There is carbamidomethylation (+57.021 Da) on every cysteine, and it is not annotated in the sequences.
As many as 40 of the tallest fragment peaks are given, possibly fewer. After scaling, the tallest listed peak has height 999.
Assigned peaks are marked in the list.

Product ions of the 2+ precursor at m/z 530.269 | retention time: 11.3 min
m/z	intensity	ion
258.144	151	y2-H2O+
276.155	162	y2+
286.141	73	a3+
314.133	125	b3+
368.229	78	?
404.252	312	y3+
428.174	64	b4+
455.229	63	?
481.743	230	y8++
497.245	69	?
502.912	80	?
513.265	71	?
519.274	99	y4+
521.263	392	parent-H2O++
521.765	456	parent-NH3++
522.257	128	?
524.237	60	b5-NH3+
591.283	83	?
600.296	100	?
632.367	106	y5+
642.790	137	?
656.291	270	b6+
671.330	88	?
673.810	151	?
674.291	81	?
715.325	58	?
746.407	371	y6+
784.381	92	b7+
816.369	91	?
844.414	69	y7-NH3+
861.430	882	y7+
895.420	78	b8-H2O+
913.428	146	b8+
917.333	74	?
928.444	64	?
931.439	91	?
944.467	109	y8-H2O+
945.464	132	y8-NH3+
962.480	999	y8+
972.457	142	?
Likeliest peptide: PTDNLDKEK
Estimated confidence: 99%
Next best: none in contention
PTMs: none
Chemical formula: C44H74N12O18
Theoretical neutral mass: 1058.5244 Da
Matched intensity: 77%
Cleavages seen: 8 of 8
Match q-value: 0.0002
Source protein: Elongation factor Ts (tsf, Q1D1I0)
Organism: Myxococcus xanthus
Precursor neutral mass: 1058.523 Da
Cleavage: one end was not made by the enzyme
Residues whose order the peaks leave open: none

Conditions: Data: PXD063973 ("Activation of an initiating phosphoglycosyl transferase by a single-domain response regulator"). Organism of origin: Myxococcus xanthus DK 1622. Sample conditions: strain: DK1622 background; material: cells. For digestion, trypsin was used. The instrument in this experiment was Orbitrap Exploris 480; ions were fragmented by HCD.